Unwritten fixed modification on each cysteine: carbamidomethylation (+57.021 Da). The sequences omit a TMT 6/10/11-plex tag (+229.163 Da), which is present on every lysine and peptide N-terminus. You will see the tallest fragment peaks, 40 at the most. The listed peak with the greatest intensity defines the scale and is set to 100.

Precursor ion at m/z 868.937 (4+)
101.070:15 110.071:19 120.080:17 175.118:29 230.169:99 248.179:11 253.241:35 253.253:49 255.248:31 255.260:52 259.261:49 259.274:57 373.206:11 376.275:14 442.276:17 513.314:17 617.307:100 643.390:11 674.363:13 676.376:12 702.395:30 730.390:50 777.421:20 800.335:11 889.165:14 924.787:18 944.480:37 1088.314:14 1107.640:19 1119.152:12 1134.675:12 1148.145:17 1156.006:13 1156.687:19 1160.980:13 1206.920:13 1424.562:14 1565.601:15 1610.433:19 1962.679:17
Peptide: SGDAGIVDMTPSKPMCVESFQTYAPLGR (confidence 90%)
PTMs: only the fixed ones; Share of listed intensity explained: 43%; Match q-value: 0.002; Protein: Elongation factor 1-alpha (EF1-alpha, Q6BD10); Species: Mytilus galloprovincialis; Observed mass: 3471.719 Da
Labelled peaks: 617.307 b5, 230.169 intact tag, 730.390 b6, 944.480 b8, 702.395 a6, 175.118 y1, 777.421 y7, 120.080 imm. F, 442.276 y4, 513.314 y5, 101.070 imm. Q, 676.376 y6

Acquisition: The biological material was derived from Mytilus galloprovincialis. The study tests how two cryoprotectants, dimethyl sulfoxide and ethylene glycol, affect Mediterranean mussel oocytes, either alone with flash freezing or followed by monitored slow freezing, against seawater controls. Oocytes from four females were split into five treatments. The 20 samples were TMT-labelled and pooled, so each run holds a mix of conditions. Experimental condition: material: oocytes; multiplexed conditions: seawater control, DMSO 1.5 M, ethylene glycol 1.5 M, each cryoprotectant with flash freezing or monitored slow freezing; fraction: 5. Proteolysis was carried out with trypsin. Recorded on LTQ Orbitrap Elite.